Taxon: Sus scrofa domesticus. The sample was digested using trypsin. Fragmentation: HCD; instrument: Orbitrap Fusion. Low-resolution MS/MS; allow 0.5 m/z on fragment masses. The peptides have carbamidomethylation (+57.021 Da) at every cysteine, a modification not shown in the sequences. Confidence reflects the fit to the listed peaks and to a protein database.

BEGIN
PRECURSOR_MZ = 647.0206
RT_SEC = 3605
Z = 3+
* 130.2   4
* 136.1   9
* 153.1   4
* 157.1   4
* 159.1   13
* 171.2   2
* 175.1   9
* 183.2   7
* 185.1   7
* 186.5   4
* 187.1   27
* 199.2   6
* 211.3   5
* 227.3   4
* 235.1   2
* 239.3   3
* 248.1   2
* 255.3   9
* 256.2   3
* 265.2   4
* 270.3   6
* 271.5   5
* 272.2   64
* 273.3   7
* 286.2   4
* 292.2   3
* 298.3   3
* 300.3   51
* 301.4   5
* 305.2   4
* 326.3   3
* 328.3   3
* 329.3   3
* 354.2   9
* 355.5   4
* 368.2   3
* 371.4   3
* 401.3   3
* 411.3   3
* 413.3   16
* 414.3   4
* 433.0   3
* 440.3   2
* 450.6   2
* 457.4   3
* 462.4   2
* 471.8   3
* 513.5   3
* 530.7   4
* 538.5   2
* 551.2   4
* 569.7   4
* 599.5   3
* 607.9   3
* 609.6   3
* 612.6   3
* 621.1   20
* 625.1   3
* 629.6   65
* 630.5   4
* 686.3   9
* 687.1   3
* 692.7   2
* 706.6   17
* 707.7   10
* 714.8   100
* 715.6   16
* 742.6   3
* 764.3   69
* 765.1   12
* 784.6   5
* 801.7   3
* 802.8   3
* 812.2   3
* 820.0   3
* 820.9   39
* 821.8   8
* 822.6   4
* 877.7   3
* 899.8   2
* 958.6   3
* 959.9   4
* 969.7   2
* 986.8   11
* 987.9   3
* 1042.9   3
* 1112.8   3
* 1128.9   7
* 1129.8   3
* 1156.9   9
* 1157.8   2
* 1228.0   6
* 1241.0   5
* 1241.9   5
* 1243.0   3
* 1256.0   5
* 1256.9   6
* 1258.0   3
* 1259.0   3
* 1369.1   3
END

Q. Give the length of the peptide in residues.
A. 18 residues in total.

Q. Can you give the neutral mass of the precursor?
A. 1938.040 Da; that is (m/z − 1.00728) times 3.

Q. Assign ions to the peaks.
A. y1 +R (175.1), y2 +P (272.2), y9+++ (354.2), y11++ +PT (629.6), y13++ +GI (714.8), y14++ +V (764.3), y15++ +L (820.9), b2 +DA (187.1), b3 +L (300.3), b4 +L (413.3), y1-H2O (157.1), y2-NH3 (255.3), a2 (159.1), y12++ or y5-H2O (686.3), b4 isotope (414.3)

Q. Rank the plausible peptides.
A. DALLVGIPTGSNPFREPR
Assignment confidence: 99%
Alternatives: none close

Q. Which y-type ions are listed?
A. y1, y2, y9, y11, y13, y14 and y15.

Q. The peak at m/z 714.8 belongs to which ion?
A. The signal at m/z 714.8 is annotated y13++: the last 13 residues (GIPTGSNPFREPR), charge 2+.